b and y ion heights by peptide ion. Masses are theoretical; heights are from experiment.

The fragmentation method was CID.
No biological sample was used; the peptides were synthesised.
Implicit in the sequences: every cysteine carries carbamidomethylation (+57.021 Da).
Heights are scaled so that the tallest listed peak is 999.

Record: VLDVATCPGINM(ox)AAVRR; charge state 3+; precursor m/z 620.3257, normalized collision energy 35
  213.160  51 (b(2))
  251.166  2 (y(4)²⁺)
  328.187  81 (b(3))
  331.220  9 (y(2))
  360.203  6 (y(6)²⁺)
  417.224  20 (y(7)²⁺)
  427.255  57 (b(4))
  430.288  9 (y(3))
  498.292  68 (b(5))
  501.326  8 (y(4))
  502.277  15 (y(9)²⁺)
  550.803  74 (y(10)²⁺)
  572.363  22 (y(5))
  599.340  101 (b(6))
  630.819  100 (y(11)²⁺)
  681.342  331 (y(12)²⁺)
  716.861  315 (y(13)²⁺)
  719.398  20 (y(6))
  759.371  26 (b(7))
  766.395  200 (y(14)²⁺)
  823.909  999 (y(15)²⁺)
  833.441  12 (y(7))
  842.929  21 (b(16)²⁺)
  856.423  17 (b(8))
  880.451  66 (y(16)²⁺)
  913.445  7 (b(9))
  946.525  3 (y(8))
  1026.529  5 (b(10))
  1100.599  10 (y(10))
  1429.681  1 (b(14))

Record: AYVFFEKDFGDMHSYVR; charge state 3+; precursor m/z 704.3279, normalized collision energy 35
  219.129  9 (y(3)²⁺)
  235.108  142 (b(2))
  274.187  23 (y(2))
  331.174  107 (y(5)²⁺)
  334.176  80 (b(3))
  396.695  303 (y(6)²⁺)
  437.251  77 (y(3))
  443.229  7 (b(7)²⁺)
  454.208  38 (y(7)²⁺)
  481.245  35 (b(4))
  482.719  49 (y(8)²⁺)
  524.283  319 (y(4))
  556.253  290 (y(9)²⁺)
  574.277  41 (b(9)²⁺)
  613.767  122 (y(10)²⁺)
  628.313  53 (b(5))
  660.301  54 (b(11)²⁺)
  661.342  233 (y(5))
  677.814  243 (y(11)²⁺)
  742.335  151 (y(12)²⁺)
  757.356  32 (b(6))
  792.382  85 (y(6))
  794.350  95 (b(13)²⁺)
  815.870  560 (y(13)²⁺)
  837.867  50 (b(14)²⁺)
  885.451  15 (b(7))
  889.404  999 (y(14)²⁺)
  907.409  45 (y(7))
  919.398  24 (b(15)²⁺)
  964.431  69 (y(8))
  968.932  17 (b(16)²⁺)
  1000.477  216 (b(8))
  1020.470  26 (y(16)²⁺)
  1111.499  52 (y(9))
  1147.546  28 (b(9))
  1204.567  11 (b(10))
  1226.526  48 (y(10))
  1319.594  145 (b(11))
  1354.621  8 (y(11))
  1450.635  38 (b(12))
  1483.663  1 (y(12))
  1630.732  1 (y(13))

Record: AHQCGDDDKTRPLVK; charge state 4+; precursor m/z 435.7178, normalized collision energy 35
  147.113  58 (y(1))
  169.085  2 (b(3)²⁺)
  180.136  6 (y(3)²⁺)
  209.103  431 (b(2))
  228.663  16 (y(4)²⁺)
  238.494  3 (y(6)³⁺)
  246.181  23 (y(2))
  249.100  11 (b(4)²⁺)
  277.611  20 (b(5)²⁺)
  281.192  142 (y(7)³⁺)
  306.713  13 (y(5)²⁺)
  319.534  999 (y(8)³⁺)
  335.124  38 (b(6)²⁺)
  337.162  89 (b(3))
  343.135  3 (b(9)³⁺)
  357.237  148 (y(6)²⁺)
  357.877  617 (y(9)³⁺)
  392.638  40 (b(7)²⁺)
  396.219  42 (y(10)³⁺)
  415.226  110 (y(11)³⁺)
  421.285  196 (y(7)²⁺)
  428.851  84 (b(11)³⁺)
  450.151  11 (b(8)²⁺)
  456.318  56 (y(4))
  461.202  26 (b(12)³⁺)
  468.570  217 (y(12)³⁺)
  478.798  194 (y(8)²⁺)
  497.193  45 (b(4))
  511.256  395 (y(13)³⁺)
  514.199  46 (b(9)²⁺)
  531.919  370 (b(14)³⁺)
  536.311  319 (y(9)²⁺)
  554.214  29 (b(5))
  556.942  123 (y(14)³⁺)
  564.722  4 (b(10)²⁺)
  593.825  128 (y(10)²⁺)
  612.419  6 (y(5))
  622.336  227 (y(11)²⁺)
  642.773  4 (b(11)²⁺)
  669.241  135 (b(6))
  691.299  3 (b(12)²⁺)
  702.351  32 (y(12)²⁺)
  713.467  27 (y(6))
  747.841  47 (b(13)²⁺)
  766.380  18 (y(13)²⁺)
  784.268  189 (b(7))
  797.376  2 (b(14)²⁺)
  899.295  32 (b(8))

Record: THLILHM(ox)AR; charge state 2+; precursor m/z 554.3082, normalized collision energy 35
  175.119  25 (y(1))
  233.145  3 (b(4)²⁺)
  239.114  557 (b(2))
  246.156  29 (y(2))
  265.629  1 (y(4)²⁺)
  322.171  19 (y(5)²⁺)
  352.198  639 (b(3))
  358.216  5 (b(6)²⁺)
  378.713  1 (y(6)²⁺)
  393.191  124 (y(3))
  431.734  7 (b(7)²⁺)
  435.255  148 (y(7)²⁺)
  465.282  365 (b(4))
  467.252  16 (b(8)²⁺)
  503.784  207 (y(8)²⁺)
  530.250  624 (y(4))
  578.366  281 (b(5))
  643.334  601 (y(5))
  715.425  101 (b(6))
  756.419  797 (y(6))
  862.460  61 (b(7))
  869.503  999 (y(7))
  933.497  53 (b(8))
  1006.561  1 (y(8))

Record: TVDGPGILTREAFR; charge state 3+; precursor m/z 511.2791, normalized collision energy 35
  175.119  1 (y(1))
  197.116  1 (y(3)²⁺)
  201.123  68 (b(2))
  316.150  10 (b(3))
  322.187  1 (y(2))
  339.688  1 (y(5)²⁺)
  373.172  5 (b(4))
  390.212  2 (y(6)²⁺)
  393.224  1 (y(3))
  446.754  6 (y(7)²⁺)
  470.225  1 (b(5))
  503.296  5 (y(8)²⁺)
  522.267  1 (y(4))
  527.246  1 (b(6))
  531.806  1 (y(9)²⁺)
  570.306  1 (b(11)²⁺)
  580.333  31 (y(10)²⁺)
  605.825  1 (b(12)²⁺)
  608.844  45 (y(11)²⁺)
  640.330  1 (b(7))
  666.357  999 (y(12)²⁺)
  679.359  1 (b(13)²⁺)
  715.891  10 (y(13)²⁺)
  753.414  1 (b(8))
  779.416  8 (y(6))
  854.462  1 (b(9))
  892.500  1 (y(7))
  1010.563  1 (b(10))
  1062.605  1 (y(9))

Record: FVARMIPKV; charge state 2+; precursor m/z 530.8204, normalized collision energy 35
  237.645  1 (b(4)²⁺)
  246.181  46 (y(2))
  247.144  36 (b(2))
  294.183  2 (y(5)²⁺)
  303.165  53 (b(5)²⁺)
  318.181  20 (b(3))
  343.234  308 (y(3))
  359.707  34 (b(6)²⁺)
  372.233  21 (y(6)²⁺)
  407.752  69 (y(7)²⁺)
  408.233  142 (b(7)²⁺)
  456.318  34 (y(4))
  457.286  49 (y(8)²⁺)
  474.282  71 (b(4))
  587.359  8 (y(5))
  605.323  30 (b(5))
  718.407  999 (b(6))
  743.460  16 (y(6))
  814.497  78 (y(7))
  815.460  61 (b(7))
  913.565  8 (y(8))
  943.555  23 (b(8))

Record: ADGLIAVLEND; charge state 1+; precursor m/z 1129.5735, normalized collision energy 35
  357.177  22 (b(4))
  470.261  137 (b(5))
  490.214  28 (y(4))
  541.298  153 (b(6))
  589.283  123 (y(5))
  640.366  903 (b(7))
  660.320  225 (y(6))
  753.451  672 (b(8))
  773.404  134 (y(7))
  882.493  999 (b(9))
  886.488  20 (y(8))
  943.509  102 (y(9))
  996.536  921 (b(10))
  1058.536  18 (y(10))

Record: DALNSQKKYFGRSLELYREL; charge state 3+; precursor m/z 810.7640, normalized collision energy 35
  261.145  1 (y(2))
  300.155  25 (b(3))
  379.196  3 (b(7)²⁺)
  414.198  16 (b(4))
  417.246  13 (y(3))
  443.243  6 (b(8)²⁺)
  468.263  2 (y(7)²⁺)
  501.230  19 (b(5))
  580.309  40 (y(4))
  589.830  22 (y(9)²⁺)
  598.309  8 (b(10)²⁺)
  618.341  67 (y(10)²⁺)
  629.289  19 (b(6))
  691.875  194 (y(11)²⁺)
  693.393  172 (y(5))
  757.384  25 (b(7))
  773.407  999 (y(12)²⁺)
  804.928  37 (b(14)²⁺)
  822.436  58 (y(6))
  837.454  511 (y(13)²⁺)
  869.450  119 (b(15)²⁺)
  885.479  47 (b(8))
  901.502  377 (y(14)²⁺)
  925.992  52 (b(16)²⁺)
  935.520  62 (y(7))
  965.531  271 (y(15)²⁺)
  1007.523  49 (b(17)²⁺)
  1009.047  597 (y(16)²⁺)
  1022.552  90 (y(8))
  1048.542  37 (b(9))
  1066.068  678 (y(17)²⁺)
  1085.574  19 (b(18)²⁺)
  1122.610  121 (y(18)²⁺)
  1178.653  4 (y(9))
  1195.611  11 (b(10))
  1235.674  4 (y(10))
  1252.632  5 (b(11))
  1382.743  1 (y(11))
  1408.733  1 (b(12))
  1545.806  3 (y(12))
  1737.892  1 (b(15))

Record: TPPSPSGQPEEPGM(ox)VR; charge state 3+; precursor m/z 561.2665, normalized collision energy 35
  175.119  27 (y(1))
  199.108  22 (b(2))
  239.626  11 (y(4)²⁺)
  274.187  17 (y(2))
  288.152  355 (y(5)²⁺)
  352.673  37 (y(6)²⁺)
  383.193  18 (b(4))
  417.195  3 (y(7)²⁺)
  421.223  30 (y(3))
  465.721  999 (y(8)²⁺)
  478.244  109 (y(4))
  480.245  15 (b(5))
  529.750  138 (y(9)²⁺)
  575.297  921 (y(5))
  601.777  11 (y(11)²⁺)
  624.299  8 (b(7))
  650.304  40 (y(12)²⁺)
  704.340  331 (y(6))
  742.346  40 (y(14)²⁺)
  752.357  330 (b(8))
  833.382  57 (y(7))
  849.410  11 (b(9))
  930.435  120 (y(8))
  978.453  41 (b(10))
  1107.495  87 (b(11))
  1202.547  4 (y(11))

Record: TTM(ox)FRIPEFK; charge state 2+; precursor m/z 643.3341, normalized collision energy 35
  203.103  10 (b(2))
  294.181  522 (y(2))
  317.184  4 (y(5)²⁺)
  327.157  7 (b(5)²⁺)
  350.138  10 (b(3))
  395.235  8 (y(6)²⁺)
  423.224  28 (y(3))
  432.226  9 (b(7)²⁺)
  496.747  56 (b(8)²⁺)
  497.206  88 (b(4))
  520.277  286 (y(4))
  542.286  142 (y(8)²⁺)
  570.281  145 (b(9)²⁺)
  592.810  51 (y(9)²⁺)
  633.361  5 (y(5))
  653.308  80 (b(5))
  766.392  287 (b(6))
  789.462  39 (y(6))
  863.444  27 (b(7))
  936.530  80 (y(7))
  992.487  999 (b(8))
  1083.566  58 (y(8))
  1139.555  218 (b(9))

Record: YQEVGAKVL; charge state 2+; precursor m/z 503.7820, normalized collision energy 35
  231.170  129 (y(2))
  292.129  702 (b(2))
  293.700  6 (y(6)²⁺)
  358.221  6 (y(7)²⁺)
  359.265  202 (y(3))
  388.701  47 (b(7)²⁺)
  421.172  317 (b(3))
  422.250  82 (y(8)²⁺)
  430.302  61 (y(4))
  438.235  390 (b(8)²⁺)
  487.324  546 (y(5))
  520.240  211 (b(4))
  577.262  24 (b(5))
  586.392  340 (y(6))
  648.299  187 (b(6))
  715.435  999 (y(7))
  776.394  276 (b(7))
  843.493  22 (y(8))
  875.462  268 (b(8))

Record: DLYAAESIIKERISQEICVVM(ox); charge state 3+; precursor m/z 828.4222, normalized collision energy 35
  265.122  64 (y(2))
  364.190  16 (y(3))
  392.182  4 (b(3))
  463.219  5 (b(4))
  524.221  91 (y(4))
  534.256  11 (b(5))
  617.322  4 (b(11)²⁺)
  637.305  18 (y(5))
  663.298  19 (b(6))
  690.336  7 (y(11)²⁺)
  695.372  30 (b(12)²⁺)
  750.330  11 (b(7))
  751.914  46 (b(13)²⁺)
  754.384  45 (y(12)²⁺)
  766.347  23 (y(6))
  795.430  33 (b(14)²⁺)
  859.460  51 (b(15)²⁺)
  863.415  20 (b(8))
  867.468  5 (y(14)²⁺)
  894.406  10 (y(7))
  910.984  9 (y(15)²⁺)
  923.981  85 (b(16)²⁺)
  975.505  18 (y(16)²⁺)
  976.499  54 (b(9))
  980.523  389 (b(17)²⁺)
  981.438  147 (y(8))
  1011.024  11 (y(17)²⁺)
  1046.542  27 (y(18)²⁺)
  1060.538  170 (b(18)²⁺)
  1094.522  6 (y(9))
  1104.594  3 (b(10))
  1110.073  706 (b(19)²⁺)
  1128.074  13 (y(19)²⁺)
  1159.607  999 (b(20)²⁺)
  1184.616  2 (y(20)²⁺)
  1233.636  2 (b(11))
  1250.623  2 (y(10))
  1379.666  2 (y(11))
  1389.737  1 (b(12))
  1502.821  1 (b(13))
  1507.761  1 (y(12))
  1620.845  1 (y(13))
  1717.912  1 (b(15))

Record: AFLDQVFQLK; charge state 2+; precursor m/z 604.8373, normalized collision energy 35
  219.113  287 (b(2))
  260.197  218 (y(2))
  332.197  192 (b(3))
  381.729  34 (y(6)²⁺)
  388.255  330 (y(3))
  439.243  58 (y(7)²⁺)
  447.224  169 (b(4))
  495.785  803 (y(8)²⁺)
  535.324  976 (y(4))
  569.319  226 (y(9)²⁺)
  575.282  227 (b(5))
  634.392  369 (y(5))
  674.351  510 (b(6))
  762.451  385 (y(6))
  821.419  302 (b(7))
  877.478  999 (y(7))
  949.478  415 (b(8))
  990.562  989 (y(8))
  1062.562  467 (b(9))